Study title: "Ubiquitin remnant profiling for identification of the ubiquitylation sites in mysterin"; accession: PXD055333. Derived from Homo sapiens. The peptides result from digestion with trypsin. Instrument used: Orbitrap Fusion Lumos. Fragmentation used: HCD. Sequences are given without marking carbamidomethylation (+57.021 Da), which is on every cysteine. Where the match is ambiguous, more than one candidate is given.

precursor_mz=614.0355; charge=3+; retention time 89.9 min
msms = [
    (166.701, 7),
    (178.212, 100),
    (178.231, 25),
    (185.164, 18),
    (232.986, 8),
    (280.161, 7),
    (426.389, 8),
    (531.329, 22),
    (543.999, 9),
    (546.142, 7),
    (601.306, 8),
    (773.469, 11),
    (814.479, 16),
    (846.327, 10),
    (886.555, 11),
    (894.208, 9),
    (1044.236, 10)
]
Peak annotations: y5 (531.329) | y6 +K(+114.04) (773.469) | y7 +L (886.555) | y14²⁺ (814.479) | a2 (185.164)
Peptide call: VLPSITTEILK(+114.04)SVVAR
How sure: strong
Elemental formula: C82H146N22O25
Calculated monoisotopic mass: 1839.0829 Da
Mass error: +0.9 ppm
Backbone bonds with an ion: 4 of 15
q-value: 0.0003
Source protein: Prohibitin 1 (PHB1, P35232)
Location: 118-133
Organism: Homo sapiens
Precursor neutral mass: 1839.085 Da
Order taken from the database: V1-L2, P3-I9, S12-R16